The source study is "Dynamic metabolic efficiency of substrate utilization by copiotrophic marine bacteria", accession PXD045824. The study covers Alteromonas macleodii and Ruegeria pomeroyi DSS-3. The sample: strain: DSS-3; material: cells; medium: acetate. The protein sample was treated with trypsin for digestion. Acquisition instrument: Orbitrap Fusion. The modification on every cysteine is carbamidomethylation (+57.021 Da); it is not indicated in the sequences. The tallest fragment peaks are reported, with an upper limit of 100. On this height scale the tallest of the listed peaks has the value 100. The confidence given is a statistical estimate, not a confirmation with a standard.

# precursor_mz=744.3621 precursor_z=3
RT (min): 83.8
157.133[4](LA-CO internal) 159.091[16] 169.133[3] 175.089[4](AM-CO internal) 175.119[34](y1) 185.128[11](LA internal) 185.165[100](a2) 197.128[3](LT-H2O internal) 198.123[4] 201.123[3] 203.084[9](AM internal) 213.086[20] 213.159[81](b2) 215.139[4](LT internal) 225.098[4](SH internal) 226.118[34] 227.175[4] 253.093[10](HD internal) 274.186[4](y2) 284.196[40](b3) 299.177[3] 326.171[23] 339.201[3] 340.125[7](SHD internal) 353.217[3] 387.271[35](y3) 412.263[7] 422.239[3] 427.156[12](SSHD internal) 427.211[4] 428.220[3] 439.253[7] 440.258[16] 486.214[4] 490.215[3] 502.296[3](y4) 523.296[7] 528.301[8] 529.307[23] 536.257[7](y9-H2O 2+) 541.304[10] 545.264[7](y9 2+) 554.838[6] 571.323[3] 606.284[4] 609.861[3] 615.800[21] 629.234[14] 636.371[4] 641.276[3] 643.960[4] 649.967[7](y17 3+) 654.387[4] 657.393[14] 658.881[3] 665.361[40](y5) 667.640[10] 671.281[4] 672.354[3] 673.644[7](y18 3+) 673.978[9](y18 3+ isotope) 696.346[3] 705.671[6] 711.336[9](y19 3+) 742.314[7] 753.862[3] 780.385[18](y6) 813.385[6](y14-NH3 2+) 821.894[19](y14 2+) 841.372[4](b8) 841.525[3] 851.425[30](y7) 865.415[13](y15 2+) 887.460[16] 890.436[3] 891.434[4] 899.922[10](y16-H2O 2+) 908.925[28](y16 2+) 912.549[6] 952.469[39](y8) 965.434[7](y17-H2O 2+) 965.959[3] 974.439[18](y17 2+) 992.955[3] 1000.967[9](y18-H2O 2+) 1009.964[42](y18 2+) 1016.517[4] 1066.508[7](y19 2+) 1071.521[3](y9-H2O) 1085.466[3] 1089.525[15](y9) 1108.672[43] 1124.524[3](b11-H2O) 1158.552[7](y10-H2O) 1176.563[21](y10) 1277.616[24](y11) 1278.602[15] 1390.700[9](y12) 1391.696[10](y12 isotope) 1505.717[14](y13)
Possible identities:
1. VLAMSSHDLTSHTADYDIVR | 99%
Mods: none; Precursor error: -2.0 ppm; Organism: Ruegeria pomeroyi